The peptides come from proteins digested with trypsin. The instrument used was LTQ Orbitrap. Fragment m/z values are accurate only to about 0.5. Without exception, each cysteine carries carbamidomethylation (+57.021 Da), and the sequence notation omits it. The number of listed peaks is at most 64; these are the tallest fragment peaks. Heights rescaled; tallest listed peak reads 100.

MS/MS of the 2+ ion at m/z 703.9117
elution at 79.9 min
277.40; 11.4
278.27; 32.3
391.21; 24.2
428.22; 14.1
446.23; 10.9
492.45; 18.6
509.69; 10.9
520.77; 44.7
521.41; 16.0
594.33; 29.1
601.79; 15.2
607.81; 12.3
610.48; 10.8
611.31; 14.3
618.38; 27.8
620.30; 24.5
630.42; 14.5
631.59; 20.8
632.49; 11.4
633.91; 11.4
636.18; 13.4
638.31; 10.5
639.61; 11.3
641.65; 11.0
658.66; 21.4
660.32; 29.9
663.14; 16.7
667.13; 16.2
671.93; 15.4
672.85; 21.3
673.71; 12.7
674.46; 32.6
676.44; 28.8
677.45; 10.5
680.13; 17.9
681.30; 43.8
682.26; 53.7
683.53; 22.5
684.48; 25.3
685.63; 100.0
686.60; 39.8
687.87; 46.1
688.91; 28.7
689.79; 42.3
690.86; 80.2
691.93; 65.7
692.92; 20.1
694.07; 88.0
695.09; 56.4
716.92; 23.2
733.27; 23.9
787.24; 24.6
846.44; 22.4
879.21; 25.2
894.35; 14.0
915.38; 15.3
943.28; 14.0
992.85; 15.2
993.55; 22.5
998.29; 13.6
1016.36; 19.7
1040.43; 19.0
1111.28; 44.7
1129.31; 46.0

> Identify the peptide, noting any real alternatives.
GQDIFIIQTIPR(+6.02)
Posterior probability: 99%

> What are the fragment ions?
278.27 -> y2 | 391.21 -> y3 | 492.45 -> y4 | 611.31 -> y10²⁺ | 620.30 -> y5 | 674.46 -> b6 | 733.27 -> y6 | 787.24 -> b7 | 846.44 -> y7 | 915.38 -> b8 | 993.55 -> y8 | 1016.36 -> b9

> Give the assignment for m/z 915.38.
That peak, m/z 915.38, is b8: the first 8 residues (GQDIFIIQ), charge 1+.

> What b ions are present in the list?
b6, b7, b8 and b9.